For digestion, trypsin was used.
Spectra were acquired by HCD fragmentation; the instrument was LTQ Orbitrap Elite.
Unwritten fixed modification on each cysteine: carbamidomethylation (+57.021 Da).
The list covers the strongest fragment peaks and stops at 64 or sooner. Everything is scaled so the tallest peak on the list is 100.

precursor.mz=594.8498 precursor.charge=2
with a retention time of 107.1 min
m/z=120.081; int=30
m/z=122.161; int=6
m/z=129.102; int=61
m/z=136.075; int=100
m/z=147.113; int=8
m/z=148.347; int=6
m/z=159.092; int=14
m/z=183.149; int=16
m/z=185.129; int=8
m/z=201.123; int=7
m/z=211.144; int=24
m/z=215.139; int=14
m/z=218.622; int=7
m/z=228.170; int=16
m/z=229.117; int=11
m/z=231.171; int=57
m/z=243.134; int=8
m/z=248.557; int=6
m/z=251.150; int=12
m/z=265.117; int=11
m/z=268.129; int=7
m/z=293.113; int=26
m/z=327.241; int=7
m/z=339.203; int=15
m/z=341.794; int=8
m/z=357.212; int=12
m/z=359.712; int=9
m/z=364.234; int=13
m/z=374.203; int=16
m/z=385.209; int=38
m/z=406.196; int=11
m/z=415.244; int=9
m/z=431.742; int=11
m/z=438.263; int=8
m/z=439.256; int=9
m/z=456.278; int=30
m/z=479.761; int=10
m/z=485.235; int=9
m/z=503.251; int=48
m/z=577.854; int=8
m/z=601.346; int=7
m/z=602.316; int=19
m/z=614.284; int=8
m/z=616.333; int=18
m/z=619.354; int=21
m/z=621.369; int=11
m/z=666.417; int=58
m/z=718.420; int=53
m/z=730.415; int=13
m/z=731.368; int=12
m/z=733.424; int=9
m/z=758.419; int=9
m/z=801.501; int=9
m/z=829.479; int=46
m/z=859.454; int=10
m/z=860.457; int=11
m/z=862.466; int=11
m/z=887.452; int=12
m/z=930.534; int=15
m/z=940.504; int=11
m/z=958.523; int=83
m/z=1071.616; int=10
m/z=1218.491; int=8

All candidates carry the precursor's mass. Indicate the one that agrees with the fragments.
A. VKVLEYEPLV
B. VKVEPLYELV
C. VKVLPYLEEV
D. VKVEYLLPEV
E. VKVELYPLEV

Answer: B

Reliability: 0.98
Labelled peaks:
136.075,Y immonium
201.123,int VE-CO
211.144,b2-NH3
215.139,int EL-CO
228.170,b2
229.117,int VE
231.171,y2
243.134,int EL
265.117,int YE-CO
293.113,int YE
327.241,b3
339.203,int KVE-H2O
357.212,int KVE
406.196,int LYE
415.244,b7++
438.263,b4-H2O
439.256,b4-NH3
456.278,b4
479.761,b8++
503.251,int EPLY
616.333,int PLYEL
666.417,b6
733.424,y6
829.479,b7
862.466,y7
930.534,a8
940.504,b8-H2O
958.523,b8
1071.616,b9